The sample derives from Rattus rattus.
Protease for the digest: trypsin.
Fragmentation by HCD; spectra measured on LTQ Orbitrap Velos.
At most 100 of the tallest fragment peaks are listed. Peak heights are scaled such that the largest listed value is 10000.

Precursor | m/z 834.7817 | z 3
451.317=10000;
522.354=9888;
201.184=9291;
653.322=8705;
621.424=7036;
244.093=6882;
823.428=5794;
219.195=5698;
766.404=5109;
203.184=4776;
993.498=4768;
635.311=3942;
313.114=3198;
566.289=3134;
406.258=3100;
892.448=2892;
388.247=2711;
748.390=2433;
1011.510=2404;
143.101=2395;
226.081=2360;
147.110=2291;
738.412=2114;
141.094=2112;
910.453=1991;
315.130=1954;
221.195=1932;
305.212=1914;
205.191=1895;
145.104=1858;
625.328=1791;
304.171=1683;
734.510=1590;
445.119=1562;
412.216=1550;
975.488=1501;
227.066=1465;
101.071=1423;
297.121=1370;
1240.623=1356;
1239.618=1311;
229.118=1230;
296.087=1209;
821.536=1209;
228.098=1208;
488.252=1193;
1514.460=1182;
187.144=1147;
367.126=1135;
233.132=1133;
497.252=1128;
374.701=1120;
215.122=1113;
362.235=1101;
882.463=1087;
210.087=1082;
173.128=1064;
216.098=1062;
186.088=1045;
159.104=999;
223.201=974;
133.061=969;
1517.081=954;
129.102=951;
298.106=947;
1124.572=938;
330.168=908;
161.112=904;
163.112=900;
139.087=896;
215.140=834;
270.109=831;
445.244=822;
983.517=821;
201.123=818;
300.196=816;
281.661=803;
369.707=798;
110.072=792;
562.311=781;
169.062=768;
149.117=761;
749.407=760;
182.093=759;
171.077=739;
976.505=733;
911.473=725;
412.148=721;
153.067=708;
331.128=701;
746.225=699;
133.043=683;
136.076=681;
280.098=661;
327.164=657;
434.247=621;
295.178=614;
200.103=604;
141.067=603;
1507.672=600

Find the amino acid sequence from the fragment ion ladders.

The uncharged mass of the precursor at m/z 834.7817 (3+) is 2501.323 Da.

y ladder from the C-terminus, baseline water + proton = 19.018:
y1 451.317: +432.299 = K(+304.21)
y2 522.354: +71.037 = A
y3 621.424: +99.070 = V
y4 734.510: +113.086 = L/I
y5 821.536: +87.026 = S
From the last y ion up to MH+: 1680.79 = an open gap

b ladder as read from the N-terminus, with a proton (1.007) as the base:
b1 406.258: +405.251 = T with the terminal +304.21
b2 566.289: +160.031 = C(+57.02)
b3 653.322: +87.033 = S
b4 766.404: +113.082 = L/I
b5 823.428: +57.024 = G
b6 910.453: +87.025 = S
b7 1011.510: +101.057 = T
b9 1239.618: +228.108 = a mass that would fit D + L/I, or E + V, or M + P

Given the precursor mass, the b ion at 1239.618 and the y ion at 821.536 break bonds that are 442.18 apart: an open gap

These singly charged ions give only part of the sequence: [+304.2054]-TC[+57.0215]SLGST<gap 228.108><gap 442.18>SLVAK[+304.2054]. Each L may be isoleucine.

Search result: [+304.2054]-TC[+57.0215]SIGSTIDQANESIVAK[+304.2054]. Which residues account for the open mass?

228.108 = ID (calculated 228.111)
442.18 = QANE (calculated 442.181)
The whole peptide comes to 2501.326 Da, against 2501.323 measured.

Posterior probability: 99%
Assigned peaks:
- y1, 451.317
- y2, 522.354
- y3, 621.424
- y4, 734.510
- y5, 821.536
- b1, 406.258
- b2, 566.289
- b3, 653.322
- b4, 766.404
- b5, 823.428
- b6, 910.453
- b7, 1011.510
- b8, 1124.572
- b9, 1239.618
- b3-H2O, 635.311
- b4-H2O, 748.390
- b6-H2O, 892.448
- b7-H2O, 993.498
- a3, 625.328
- a4, 738.412
- a6, 882.463
- a7, 983.517
- int(SI-CO), 173.128
- int(AN), 186.088
- int(TI-CO), 187.144
- int(QA), 200.103
- int(SI), 201.123
- int(TI), 215.140
- int(DQ-CO), 216.098
- int(ID), 229.118
- int(DQ), 244.093
- int(SIV), 300.196
- int(NES-H2O), 313.114
- int(DQA), 315.130
- int(TID), 330.168
- int(NES), 331.128
- imm Q, 101.071
- imm C(cam), 133.043
- tag ion, 305.212
- b9 M+1, 1240.623